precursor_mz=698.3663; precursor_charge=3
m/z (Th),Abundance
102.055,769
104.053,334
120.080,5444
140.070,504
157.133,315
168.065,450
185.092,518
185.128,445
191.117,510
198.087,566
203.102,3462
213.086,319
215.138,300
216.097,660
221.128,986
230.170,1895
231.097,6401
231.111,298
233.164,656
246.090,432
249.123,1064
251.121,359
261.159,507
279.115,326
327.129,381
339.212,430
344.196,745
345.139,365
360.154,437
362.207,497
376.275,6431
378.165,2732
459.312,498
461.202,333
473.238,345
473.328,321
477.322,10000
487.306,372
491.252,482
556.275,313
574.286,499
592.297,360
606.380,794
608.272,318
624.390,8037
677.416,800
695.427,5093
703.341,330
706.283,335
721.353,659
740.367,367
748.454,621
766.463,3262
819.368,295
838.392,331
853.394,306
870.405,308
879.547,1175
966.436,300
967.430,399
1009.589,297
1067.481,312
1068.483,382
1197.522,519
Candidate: TEFLTFMNTELAAFTK[TMT6plex]
Match confidence: high, 99%
PTMs: a TMT 6/10/11-plex tag on K16 | Calculated monoisotopic mass: 2092.0754 Da | Precursor mass error: +0.8 ppm | Matched intensity: 92% | Bonds covered: 11 of 15 | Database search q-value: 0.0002 | Source protein: Protein S100 (S100A11, A0ABI7ZF55) | Location: 37-52 | Species: Felis catus | Precursor neutral mass: 2092.077 Da | Order not shown by the fragments: T1-E2, F6-M7, N8-E10
Marked peaks: {"102.055": "Imm-E", "104.053": "Imm-M", "120.080": "Imm-F", "157.133": "int. LA-CO", "185.128": "int. LA", "198.087": "int. NT-H2O", "203.102": "a2+", "213.086": "b2-H2O+", "215.138": "int. LT", "216.097": "int. NT", "221.128": "int. TF-CO", "230.170": "tag ion", "231.097": "b2+", "231.111": "int. TF-H2O", "233.164": "int. FL-CO", "246.090": "int. MN", "249.123": "int. TF", "251.121": "int. FM-CO", "261.159": "int. FL", "279.115": "int. FM", "327.129": "int. NTE-H2O", "339.212": "y4-H2O++", "344.196": "int. FLT-H2O", "345.139": "int. NTE", "360.154": "b3-H2O+", "362.207": "int. FLT", "376.275": "y1+", "378.165": "b3+", "459.312": "y2-H2O+", "473.238": "b4-H2O+", "477.322": "y2+", "491.252": "b4+", "574.286": "b5-H2O+", "592.297": "b5+", "606.380": "y3-H2O+", "624.390": "y3+", "677.416": "y4-H2O+", "695.427": "y4+", "721.353": "b6-H2O+", "748.454": "y5-H2O+", "766.463": "y5+", "870.405": "b7+", "879.547": "y6+", "966.436": "b8-H2O+", "967.430": "b8-NH3+", "1067.481": "b9-H2O+", "1068.483": "b9-H2O+ isotope"}

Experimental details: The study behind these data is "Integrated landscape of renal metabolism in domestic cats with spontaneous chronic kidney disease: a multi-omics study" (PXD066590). Sample source (organism): Felis catus. Sample conditions: material: kidney cortex. Protein cleavage by trypsin. Instrument: Orbitrap Fusion Lumos.